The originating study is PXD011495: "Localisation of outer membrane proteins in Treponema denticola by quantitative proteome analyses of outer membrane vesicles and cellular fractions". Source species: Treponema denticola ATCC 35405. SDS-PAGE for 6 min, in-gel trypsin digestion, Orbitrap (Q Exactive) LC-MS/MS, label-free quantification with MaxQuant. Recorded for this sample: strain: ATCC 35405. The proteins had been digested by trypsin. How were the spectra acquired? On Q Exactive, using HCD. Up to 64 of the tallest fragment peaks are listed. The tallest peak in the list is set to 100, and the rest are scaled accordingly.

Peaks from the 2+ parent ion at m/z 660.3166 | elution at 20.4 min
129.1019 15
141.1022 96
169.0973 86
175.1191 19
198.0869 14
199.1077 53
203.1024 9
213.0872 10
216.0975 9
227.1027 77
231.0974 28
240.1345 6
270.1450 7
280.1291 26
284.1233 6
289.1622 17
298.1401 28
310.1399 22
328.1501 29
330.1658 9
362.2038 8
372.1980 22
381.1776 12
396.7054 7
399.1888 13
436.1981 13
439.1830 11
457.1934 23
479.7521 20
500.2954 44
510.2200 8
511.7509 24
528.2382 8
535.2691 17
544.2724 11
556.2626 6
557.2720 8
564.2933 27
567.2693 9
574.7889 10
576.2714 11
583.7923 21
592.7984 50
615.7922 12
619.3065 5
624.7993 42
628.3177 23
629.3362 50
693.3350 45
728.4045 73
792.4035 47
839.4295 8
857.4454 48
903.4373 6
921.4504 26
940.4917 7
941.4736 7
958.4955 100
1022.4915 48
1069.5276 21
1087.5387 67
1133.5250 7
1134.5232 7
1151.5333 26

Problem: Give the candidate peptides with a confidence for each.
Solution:
#1 APETEVEKM(+15.99)NR (0.99)

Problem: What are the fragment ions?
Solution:
y1 175.1191
y2 289.1622
y3 436.1981
y4 564.2933
y5 693.3350
y6 792.4035
y6²⁺ 396.7054
y7 921.4504
y8 1022.4915
y8²⁺ 511.7509
y9 1151.5333
y9²⁺ 576.2714
y10²⁺ 624.7993
b2 169.0973
b3 298.1401
b4 399.1888
y3-CH4SO 372.1980
y4-CH4SO 500.2954
y5-CH4SO 629.3362
y6-CH4SO 728.4045
y7-CH4SO 857.4454
y7-H2O 903.4373
y8-CH4SO 958.4955
y8-CH4SO²⁺ 479.7521
y9-CH4SO 1087.5387
y9-H2O 1133.5250
y9-CH4SO²⁺ 544.2724
y9-H2O²⁺ 567.2693
y10-CH4SO²⁺ 592.7984
y10-H2O²⁺ 615.7922
b3-H2O 280.1291
b4-H2O 381.1776
b5-H2O 510.2200
a2 141.1022
a3 270.1450
precursor-CH4SO²⁺ 628.3177
int PE-CO 199.1077
int ET-CO 203.1024
int ET-H2O 213.0872
int PE 227.1027
int ET 231.0974
int PET-H2O 310.1399
int PET 328.1501
int TEV 330.1658
int PETE 457.1934
int PETEV 556.2626
y9-H2O 13C 1134.5232

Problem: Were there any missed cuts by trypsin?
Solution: Cleavage was missed after K8, for a total of 1.